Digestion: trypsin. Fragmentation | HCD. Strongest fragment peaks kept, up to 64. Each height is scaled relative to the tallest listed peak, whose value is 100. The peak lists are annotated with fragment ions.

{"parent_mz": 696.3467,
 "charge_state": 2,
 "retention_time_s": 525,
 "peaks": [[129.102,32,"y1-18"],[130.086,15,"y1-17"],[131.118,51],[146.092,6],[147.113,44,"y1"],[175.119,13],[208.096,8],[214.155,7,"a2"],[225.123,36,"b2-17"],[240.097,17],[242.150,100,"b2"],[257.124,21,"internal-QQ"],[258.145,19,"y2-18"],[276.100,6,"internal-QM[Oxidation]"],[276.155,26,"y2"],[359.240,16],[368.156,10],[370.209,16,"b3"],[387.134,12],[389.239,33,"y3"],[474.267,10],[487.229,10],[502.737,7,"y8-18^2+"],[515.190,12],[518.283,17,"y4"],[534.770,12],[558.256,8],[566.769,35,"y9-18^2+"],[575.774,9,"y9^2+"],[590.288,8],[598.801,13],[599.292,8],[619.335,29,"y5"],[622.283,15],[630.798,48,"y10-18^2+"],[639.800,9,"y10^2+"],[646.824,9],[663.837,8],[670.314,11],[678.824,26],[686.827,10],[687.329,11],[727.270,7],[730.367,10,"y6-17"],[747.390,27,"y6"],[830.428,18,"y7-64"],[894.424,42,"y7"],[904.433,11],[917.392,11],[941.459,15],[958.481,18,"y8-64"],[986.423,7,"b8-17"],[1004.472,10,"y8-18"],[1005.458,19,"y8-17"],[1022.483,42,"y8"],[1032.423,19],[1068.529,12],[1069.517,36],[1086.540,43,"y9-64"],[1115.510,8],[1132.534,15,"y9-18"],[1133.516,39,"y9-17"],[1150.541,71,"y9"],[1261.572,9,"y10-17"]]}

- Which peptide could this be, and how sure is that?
  IQQQM[Oxidation]QTELEK
Probability correct: 0.99
Other possibilities: n/a